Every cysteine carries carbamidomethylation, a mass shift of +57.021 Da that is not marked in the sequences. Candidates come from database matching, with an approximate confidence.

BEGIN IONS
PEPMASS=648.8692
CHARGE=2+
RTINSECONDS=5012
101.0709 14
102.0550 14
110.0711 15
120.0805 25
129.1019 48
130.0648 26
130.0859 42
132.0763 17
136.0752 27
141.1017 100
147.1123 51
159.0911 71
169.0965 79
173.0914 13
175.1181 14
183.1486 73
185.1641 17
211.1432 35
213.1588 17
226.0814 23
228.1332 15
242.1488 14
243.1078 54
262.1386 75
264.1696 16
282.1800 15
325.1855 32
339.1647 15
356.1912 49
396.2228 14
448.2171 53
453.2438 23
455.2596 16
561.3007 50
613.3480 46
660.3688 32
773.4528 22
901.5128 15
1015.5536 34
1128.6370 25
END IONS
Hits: {"APLNQIVLWDK": "very high, 99%"}
PTMs: none | Calculated monoisotopic mass: 1295.7238 Da | Intensity explained: 86% | Bonds covered: 10 of 10 | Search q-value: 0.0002 | Protein's organism: Brugia malayi | Precursor neutral mass: 1295.724 Da | Residues the ladder does not order: none
Peaks accounted for: 147.1123 y1 | 262.1386 y2 | 448.2171 y3 | 561.3007 y4 | 660.3688 y5 | 773.4528 y6 | 901.5128 y7 | 1015.5536 y8 | 1128.6370 y9 | 613.3480 y10^2+ | 169.0965 b2 | 282.1800 b3 | 396.2228 b4 | 129.1019 y1-H2O | 130.0859 y1-NH3 | 264.1696 b3-H2O | 141.1017 a2 | 183.1486 internal PL-CO | 185.1641 internal IV-CO | 211.1432 internal PL | 213.1588 internal IV | 228.1332 internal LN | 242.1488 internal QI | 243.1078 internal NQ | 325.1855 internal PLN | 356.1912 internal LNQ | 453.2438 internal PLNQ | 455.2596 internal NQIV | 101.0709 immonium Q | 159.0911 immonium W

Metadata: The origin of the sample is Brugia malayi. Protein cleavage by trypsin. Data were collected with HCD fragmentation on Q Exactive.